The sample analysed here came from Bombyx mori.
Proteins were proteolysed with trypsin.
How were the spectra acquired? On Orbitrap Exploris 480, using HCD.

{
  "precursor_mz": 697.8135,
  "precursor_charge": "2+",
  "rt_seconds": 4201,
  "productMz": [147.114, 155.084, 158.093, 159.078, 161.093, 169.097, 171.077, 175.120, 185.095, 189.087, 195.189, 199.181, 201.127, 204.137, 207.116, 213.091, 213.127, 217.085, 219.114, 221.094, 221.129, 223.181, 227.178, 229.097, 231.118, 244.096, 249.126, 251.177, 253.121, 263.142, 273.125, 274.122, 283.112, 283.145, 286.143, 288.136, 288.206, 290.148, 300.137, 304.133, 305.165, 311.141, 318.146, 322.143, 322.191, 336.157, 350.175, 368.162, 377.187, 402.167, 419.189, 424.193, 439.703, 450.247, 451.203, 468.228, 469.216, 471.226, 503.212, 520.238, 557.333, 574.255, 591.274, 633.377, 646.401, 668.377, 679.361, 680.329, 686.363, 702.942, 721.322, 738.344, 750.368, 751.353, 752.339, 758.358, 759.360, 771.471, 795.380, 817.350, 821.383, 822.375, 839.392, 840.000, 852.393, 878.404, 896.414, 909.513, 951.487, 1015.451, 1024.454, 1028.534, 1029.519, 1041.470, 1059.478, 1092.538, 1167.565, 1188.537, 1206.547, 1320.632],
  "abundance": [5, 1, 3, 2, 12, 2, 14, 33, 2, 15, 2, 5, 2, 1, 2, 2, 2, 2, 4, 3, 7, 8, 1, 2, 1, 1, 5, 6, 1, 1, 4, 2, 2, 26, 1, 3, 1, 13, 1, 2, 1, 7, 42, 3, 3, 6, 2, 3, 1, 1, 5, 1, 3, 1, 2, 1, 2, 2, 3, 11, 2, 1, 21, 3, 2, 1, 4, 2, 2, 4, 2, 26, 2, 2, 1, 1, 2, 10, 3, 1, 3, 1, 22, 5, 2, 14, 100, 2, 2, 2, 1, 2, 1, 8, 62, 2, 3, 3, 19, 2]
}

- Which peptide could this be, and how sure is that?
  STFYGTFATEDR
Est. probability: 99%

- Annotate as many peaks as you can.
  y8 896.41, y9 1059.48, b3-18 318.15, y1 175.12, y6 738.34, internal FY-28 283.15, y7 839.39, y5 591.27, y10 1206.55, b2 189.09, b2-18 171.08, y8-18 878.40, y2 290.15, a2 161.09, y4 520.24, y9-18 1041.47, internal TF-28 221.13, internal FY 311.14, b3 336.16, internal TF 249.13, y3 419.19, internal FA 219.11, y1-17 158.09, y10-18 1188.54, internal FYG 368.16, y4-17 503.21, internal YGT 322.14, y7-18 821.38, y8-18^2 439.70, internal YG 221.09, internal YGT-18 304.13, internal GT 159.08, y6-17 721.32, y3-17 402.17

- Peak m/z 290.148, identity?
  mz=290.148; ion=y2; description=the last 2 residues (DR), charge 1+